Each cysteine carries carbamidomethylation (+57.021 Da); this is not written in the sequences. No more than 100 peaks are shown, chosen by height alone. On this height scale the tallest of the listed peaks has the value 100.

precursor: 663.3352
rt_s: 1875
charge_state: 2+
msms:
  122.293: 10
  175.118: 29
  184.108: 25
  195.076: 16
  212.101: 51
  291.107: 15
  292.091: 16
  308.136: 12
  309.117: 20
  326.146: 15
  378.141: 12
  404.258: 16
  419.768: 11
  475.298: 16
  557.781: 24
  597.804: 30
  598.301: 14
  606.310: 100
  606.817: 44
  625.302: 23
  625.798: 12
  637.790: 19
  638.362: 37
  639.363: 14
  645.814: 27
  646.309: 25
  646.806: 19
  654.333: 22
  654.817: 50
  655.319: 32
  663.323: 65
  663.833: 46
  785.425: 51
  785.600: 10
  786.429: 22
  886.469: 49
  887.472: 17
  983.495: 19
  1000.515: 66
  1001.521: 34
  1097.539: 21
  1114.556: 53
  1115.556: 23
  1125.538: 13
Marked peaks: y1 at 175.118 | y3 at 404.258 | y4 at 475.298 | y5 at 638.362 | y6 at 785.425 | y7 at 886.469 | y8 at 1000.515 | y9 at 1114.556 | y9(2+) at 557.781 | y10(2+) at 606.310 | b2 at 212.101 | b3 at 326.146 | y8-NH3 at 983.495 | y9-NH3 at 1097.539 | y10-NH3(2+) at 597.804 | b2-NH3 at 195.076 | b3-H2O at 308.136 | b3-NH3 at 309.117 | a2 at 184.108 | parent-H2O(2+) at 654.333 | parent-NH3(2+) at 654.817 | y10-NH3(2+) isotope at 598.301 | y10(2+) isotope at 606.817 | y5 isotope at 639.363 | parent-NH3(2+) isotope at 655.319 | y6 isotope at 786.429 | y7 isotope at 887.472 | y8 isotope at 1001.521 | y9 isotope at 1115.556
Assignment: NPNNTFYATKR [99%]
Monoisotopic mass: 1324.6524 Da
Intensity explained: 74%
Bonds covered: 9 of 10
Organism: Homo sapiens
Precursor neutral mass: 1324.656 Da
Termini: one end was not made by the enzyme
Order not shown by the fragments: T9-K10

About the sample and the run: This one is from Homo sapiens. Sample details: extract: immunoprecipitate, in-gel tryptic digest. The proteins underwent trypsin digestion. Run on Orbitrap Exploris 480, fragmented with HCD.